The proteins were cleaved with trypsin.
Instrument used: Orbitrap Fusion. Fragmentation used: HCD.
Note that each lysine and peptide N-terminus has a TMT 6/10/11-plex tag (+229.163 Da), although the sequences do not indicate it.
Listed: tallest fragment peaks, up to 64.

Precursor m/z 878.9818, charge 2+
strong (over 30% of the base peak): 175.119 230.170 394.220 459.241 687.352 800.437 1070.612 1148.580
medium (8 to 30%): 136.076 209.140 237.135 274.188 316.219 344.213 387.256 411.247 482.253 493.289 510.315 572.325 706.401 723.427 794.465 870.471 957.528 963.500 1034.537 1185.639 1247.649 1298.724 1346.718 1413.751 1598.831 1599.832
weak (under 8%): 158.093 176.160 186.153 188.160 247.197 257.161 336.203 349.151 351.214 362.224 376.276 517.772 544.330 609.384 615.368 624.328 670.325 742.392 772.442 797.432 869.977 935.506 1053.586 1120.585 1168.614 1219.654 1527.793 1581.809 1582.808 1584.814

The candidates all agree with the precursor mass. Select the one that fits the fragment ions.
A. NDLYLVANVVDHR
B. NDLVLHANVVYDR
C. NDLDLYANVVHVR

Candidate C, NDLDLYANVVHVR. Compare the matched b and y ions: 7 for A, 7 for B and 23 for C.

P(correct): 99%
Fragment annotation:
y(1) 175.119
y(2) 274.188
y(3) 411.247
y(4) 510.315
y(5) 609.384
y(6) 723.427
y(7) 794.465
y(8) 957.528
y(9) 1070.612
y(10) 1185.639
y(11) 1298.724
y(12) 1413.751
b(1) 344.213
b(2) 459.241
b(3) 572.325
b(4) 687.352
b(5) 800.437
b(6) 963.500
b(7) 1034.537
b(8) 1148.580
b(9) 1247.649
b(10) 1346.718
b(11)++ 742.392
y(1)-NH3 158.093
y(2)-NH3 257.161
y(3)-NH3 394.220
y(4)-NH3 493.289
y(6)-NH3 706.401
y(9)-NH3 1053.586
y(10)-NH3 1168.614
b(4)-NH3 670.325
a(1) 316.219
a(3) 544.330
a(5) 772.442
a(6) 935.506
a(8) 1120.585
a(9) 1219.654
prec-H2O++ 869.977
prec-NH3++ 870.471
internal-VH-CO 209.140
internal-VH 237.135
internal-VVH 336.203
internal-YAN 349.151
imm Y 136.076
whole tag 230.170